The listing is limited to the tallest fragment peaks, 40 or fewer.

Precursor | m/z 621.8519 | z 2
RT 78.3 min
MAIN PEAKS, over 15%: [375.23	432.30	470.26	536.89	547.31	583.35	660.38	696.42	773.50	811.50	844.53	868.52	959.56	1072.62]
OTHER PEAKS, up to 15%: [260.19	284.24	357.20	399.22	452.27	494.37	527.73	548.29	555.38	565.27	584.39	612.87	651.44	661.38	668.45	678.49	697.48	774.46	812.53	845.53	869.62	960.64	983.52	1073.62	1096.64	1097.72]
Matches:
1. GIIDAILN(+0.98)GDIK (firm)
Modifications: deamidation on N8; Elemental formula: C55H95N13O19; Calculated mass: 1241.6867 Da; Mass error: +2.0 ppm; Matched intensity: 99%; Bond coverage: 10 of 11; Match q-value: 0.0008; Source protein: Phosphoenolpyruvate carboxykinase (ATP) (pckA, A0A1M6AEM9); Protein positions: 454-465; Taxon: Butyrivibrio fibrisolvens; Neutral mass: 1241.689 Da
Annotation:
y2 260.19
b3 284.24
y3-18 357.20
y3 375.23
b4 399.22
y4 432.30
b5-18 452.27
b5 470.26
y10^2 536.89
y5 547.31
y5+i 548.29
a6 555.38
b6-18 565.27
b6 583.35
b6+i 584.39
precursor-18^2 612.87
y6 660.38
y6+i 661.38
a7 668.45
b7-18 678.49
b7 696.42
b7+i 697.48
y7 773.50
y7+i 774.46
b8 811.50
b8+i 812.53
y8 844.53
y8+i 845.53
b9 868.52
b9+i 869.62
y9 959.56
y9+i 960.64
b10 983.52
y10 1072.62
y10+i 1073.62
b11 1096.64
b11+i 1097.72

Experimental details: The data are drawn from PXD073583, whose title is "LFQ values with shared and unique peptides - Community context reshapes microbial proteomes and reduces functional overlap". Conditions of this sample: medium: YCFA medium. Proteins were digested with trypsin. Dissociation method: CID. The fragment scans are low resolution (about ±0.5 m/z).